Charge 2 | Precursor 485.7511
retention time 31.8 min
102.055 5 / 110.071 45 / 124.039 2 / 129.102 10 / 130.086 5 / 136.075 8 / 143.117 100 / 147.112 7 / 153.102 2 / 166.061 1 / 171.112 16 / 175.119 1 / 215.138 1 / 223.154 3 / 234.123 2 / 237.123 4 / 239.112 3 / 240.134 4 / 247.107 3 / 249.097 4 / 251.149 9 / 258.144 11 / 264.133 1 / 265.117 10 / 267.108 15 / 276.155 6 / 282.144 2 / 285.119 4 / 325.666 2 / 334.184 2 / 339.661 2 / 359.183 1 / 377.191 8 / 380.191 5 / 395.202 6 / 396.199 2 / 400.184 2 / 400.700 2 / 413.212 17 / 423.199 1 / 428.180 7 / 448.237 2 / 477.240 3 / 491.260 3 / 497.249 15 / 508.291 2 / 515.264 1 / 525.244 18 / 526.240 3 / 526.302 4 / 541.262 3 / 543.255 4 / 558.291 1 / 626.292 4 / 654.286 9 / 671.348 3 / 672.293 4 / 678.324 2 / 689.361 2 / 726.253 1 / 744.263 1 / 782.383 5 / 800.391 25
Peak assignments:
147.112	y1 +K
276.155	y2 +E
413.212	y3 +H
526.302	y4 +L
689.361	y5 +Y
800.391	y6 +E[Dehydrated]
400.700	y6 2+
171.112	b2 +GL
282.144	b3 +E[Dehydrated]
558.291	b5 +YL
129.102	y1-H2O
130.086	y1-NH3
258.144	y2-H2O
395.202	y3-H2O
508.291	y4-H2O
671.348	y5-H2O
782.383	y6-H2O
448.237	y7-H2O 2+
153.102	b2-H2O
264.133	b3-H2O
143.117	a2
477.240	parent-NH3 2+
223.154	internal LH-CO
239.112	internal HE-CO
249.097	internal HE-H2O
251.149	internal LH
267.108	internal HE
380.191	internal LHE
525.244	internal E[Dehydrated]YLH
543.255	internal YLHE
102.055	immonium E
110.071	immonium H
136.075	immonium Y
Proposed peptide: GLE[Dehydrated]YLHEK (90%)
Modifications: dehydration on E3 | Molecular formula: C45H67N11O13 | Calculated mass: 969.4920 Da | Explained intensity: 77% | Bonds covered: 6 of 7 | Observed mass: 969.488 Da | Stretches of unproven order: G1-L2

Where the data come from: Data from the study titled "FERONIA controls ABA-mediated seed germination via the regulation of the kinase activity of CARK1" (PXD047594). Sample: Arabidopsis thaliana. Sample conditions: material: immunoprecipitated protein; extract: immunoprecipitation, tryptic digest. Proteins were cut into peptides with trypsin. Precursors were fragmented using HCD; instrument: Q Exactive HF.